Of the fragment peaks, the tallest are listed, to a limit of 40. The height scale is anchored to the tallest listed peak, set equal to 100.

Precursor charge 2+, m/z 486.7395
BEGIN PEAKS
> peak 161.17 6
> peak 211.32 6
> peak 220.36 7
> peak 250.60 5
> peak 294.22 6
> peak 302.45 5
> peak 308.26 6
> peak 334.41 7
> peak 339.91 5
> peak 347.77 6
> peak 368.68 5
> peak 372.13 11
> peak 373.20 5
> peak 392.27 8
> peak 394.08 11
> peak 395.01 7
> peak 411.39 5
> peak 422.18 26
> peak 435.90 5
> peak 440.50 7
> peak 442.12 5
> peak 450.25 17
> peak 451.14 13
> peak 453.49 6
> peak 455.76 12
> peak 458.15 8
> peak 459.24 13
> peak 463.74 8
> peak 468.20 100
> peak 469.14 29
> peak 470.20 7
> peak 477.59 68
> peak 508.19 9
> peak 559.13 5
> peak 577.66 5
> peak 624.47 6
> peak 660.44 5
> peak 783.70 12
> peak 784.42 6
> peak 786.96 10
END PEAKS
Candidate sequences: {"TSM(ox)EIFTK": "very likely"}
Chemical formula: C42H69N9O15S | Precursor mass error: +1.1 ppm | Matched intensity: 19% | Bonds covered: 2 of 7 | Protein match: Acyl-CoA hydrolase (C8U37_1295, A0A2T5I952) | Protein positions: 92-99 | Taxon: Trichococcus patagoniensis | Order not fixed by the main ion series: T1-S2, M3-E4, I5-K8
Fragment annotation:
BEGIN PEAKS
> peak 161.17 6 a_2
> peak 211.32 6 unknown
> peak 220.36 7 unknown
> peak 250.60 5 unknown
> peak 294.22 6 unknown
> peak 302.45 5 unknown
> peak 308.26 6 a_3
> peak 334.41 7 unknown
> peak 339.91 5 unknown
> peak 347.77 6 unknown
> peak 368.68 5 unknown
> peak 372.13 11 unknown
> peak 373.20 5 unknown
> peak 392.27 8 unknown
> peak 394.08 11 unknown
> peak 395.01 7 unknown
> peak 411.39 5 unknown
> peak 422.18 26 unknown
> peak 435.90 5 unknown
> peak 440.50 7 unknown
> peak 442.12 5 unknown
> peak 450.25 17 unknown
> peak 451.14 13 unknown
> peak 453.49 6 unknown
> peak 455.76 12 unknown
> peak 458.15 8 unknown
> peak 459.24 13 unknown
> peak 463.74 8 unknown
> peak 468.20 100 unknown
> peak 469.14 29 unknown
> peak 470.20 7 unknown
> peak 477.59 68 p-H2O++
> peak 508.19 9 y_4
> peak 559.13 5 unknown
> peak 577.66 5 unknown
> peak 624.47 6 unknown
> peak 660.44 5 unknown
> peak 783.70 12 unknown
> peak 784.42 6 y_6
> peak 786.96 10 unknown
END PEAKS

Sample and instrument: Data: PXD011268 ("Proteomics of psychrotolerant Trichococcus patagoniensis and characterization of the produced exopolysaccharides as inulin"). The sample is from Trichococcus patagoniensis. The sample: strain: DSM 18806T; material: cells; treatment: growth at 30 °C; extract: French press lysate, in-gel tryptic digest; fraction: gel slice d. The protein sample was treated with trypsin for digestion. The fragmentation method was CID, and the measurements were made on LTQ Orbitrap. Fragment tolerance: 0.5 m/z.